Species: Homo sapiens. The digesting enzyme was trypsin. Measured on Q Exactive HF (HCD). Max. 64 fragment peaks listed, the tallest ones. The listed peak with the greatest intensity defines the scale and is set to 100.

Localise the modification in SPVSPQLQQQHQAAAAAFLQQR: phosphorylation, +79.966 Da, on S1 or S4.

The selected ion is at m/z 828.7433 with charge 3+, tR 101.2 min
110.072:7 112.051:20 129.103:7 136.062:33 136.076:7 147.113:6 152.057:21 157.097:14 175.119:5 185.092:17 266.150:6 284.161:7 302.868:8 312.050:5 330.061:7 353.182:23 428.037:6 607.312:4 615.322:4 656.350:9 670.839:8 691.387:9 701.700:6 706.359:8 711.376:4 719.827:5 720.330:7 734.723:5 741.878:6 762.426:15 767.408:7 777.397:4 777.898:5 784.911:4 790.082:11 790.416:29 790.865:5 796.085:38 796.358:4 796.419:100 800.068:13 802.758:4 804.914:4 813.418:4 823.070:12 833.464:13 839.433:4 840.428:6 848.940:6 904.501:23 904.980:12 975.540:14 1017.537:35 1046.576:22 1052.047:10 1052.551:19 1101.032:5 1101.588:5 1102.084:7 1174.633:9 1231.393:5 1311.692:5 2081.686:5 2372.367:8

The peptide is SPVS[+79.9663]PQLQQQHQAAAAAFLQQR, with the modification on S4. Placement on S4 fits b2 at 185.092, b3 at 284.161 and y19^2+ at 1101.032; placement on S1 does not.

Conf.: near certain, 99%
Assigned peaks: precursor-H3PO4^3+ isotope at 796.419 | precursor-H3PO4^3+ at 796.085 | y18^2+ at 1017.537 | y8 at 904.501 | b4-H3PO4 at 353.182 | y10 at 1046.576 | y19-H3PO4^2+ isotope at 1052.551 | b2 at 185.092 | y6 at 762.426 | a2 at 157.097 | y9 at 975.540 | y7 at 833.464 | y16^2+ at 904.980 | precursor-NH3^3+ at 823.070 | y19-H3PO4^2+ at 1052.047 | y11 at 1174.633 | y12^2+ at 656.350 | y5 at 691.387 | b12-H3PO4^2+ at 670.839 | b13-H3PO4^2+ at 706.359 | y20-H3PO4^2+ isotope at 1102.084 | b3 at 284.161 | H immonium at 110.072 | b12^2+ isotope at 720.330 | b3-H2O at 266.150 | b14-H3PO4^2+ at 741.878 | b14^2+ at 790.865 | b15-H3PO4^2+ isotope at 777.898 | y20-H3PO4^2+ at 1101.588 | y1 at 175.119 | b12^2+ at 719.827 | y19^2+ at 1101.032 | y12 at 1311.692 | b15-H3PO4^2+ at 777.397